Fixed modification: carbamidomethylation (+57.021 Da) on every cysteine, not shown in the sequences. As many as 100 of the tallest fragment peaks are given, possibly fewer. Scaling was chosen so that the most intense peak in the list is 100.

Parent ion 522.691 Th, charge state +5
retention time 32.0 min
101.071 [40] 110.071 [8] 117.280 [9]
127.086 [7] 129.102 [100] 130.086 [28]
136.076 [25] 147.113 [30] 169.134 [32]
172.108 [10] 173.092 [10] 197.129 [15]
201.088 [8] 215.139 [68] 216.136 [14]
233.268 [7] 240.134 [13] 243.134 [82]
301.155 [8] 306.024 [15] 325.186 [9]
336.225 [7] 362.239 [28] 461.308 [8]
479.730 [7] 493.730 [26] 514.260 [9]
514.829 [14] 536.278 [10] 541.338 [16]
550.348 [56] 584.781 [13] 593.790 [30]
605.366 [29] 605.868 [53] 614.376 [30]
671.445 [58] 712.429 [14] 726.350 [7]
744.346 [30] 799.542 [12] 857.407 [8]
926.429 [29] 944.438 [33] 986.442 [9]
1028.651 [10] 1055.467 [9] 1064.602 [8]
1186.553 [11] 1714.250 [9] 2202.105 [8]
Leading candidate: LEAEEGRNSLSPVQATQKPLVSKK
ID confidence: 90%
Close rivals: none
Modifications: none
Matched intensity: 76%
Cleavages seen: 11 of 23
Source protein: Ladinin-1 (LAD1, O00515)
Protein's organism: Homo sapiens
Measured neutral mass: 2608.419 Da
Explained peaks: 147.113 y1 +K; 362.239 y3 +SK; 461.308 y4 +V; 671.445 y6 +PL; 336.225 y6^2; 799.542 y7 +K; 1028.651 y9 +TQ; 514.829 y9^2; 550.348 y10^2 +A; 614.376 y11^2 +Q; 712.429 y13^2 +PV; 243.134 b2 +LE; 986.442 b9; 493.730 b9^2; 1186.553 b11 +LS; 593.790 b11^2; 129.102 y1-H2O; 130.086 y1-NH3; 541.338 y10-H2O^2; 605.366 y11-H2O^2; 605.868 y11-NH3^2; 584.781 b11-H2O^2; 215.139 a2; 169.134 internal-PV-CO; 173.092 internal-AT; 197.129 internal-PV; 201.088 internal-EA; 216.136 internal-SK; 325.186 internal-PVQ; 101.071 Q immonium

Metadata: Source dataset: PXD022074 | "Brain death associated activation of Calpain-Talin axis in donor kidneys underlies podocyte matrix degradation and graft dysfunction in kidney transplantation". Derived from Homo sapiens. Sample conditions: run type: fraction series; material: kidney cortex biopsy, pooled; fraction: gel slice 11. The enzyme used for digestion was trypsin. Tandem mass spectra were obtained on Q Exactive HF.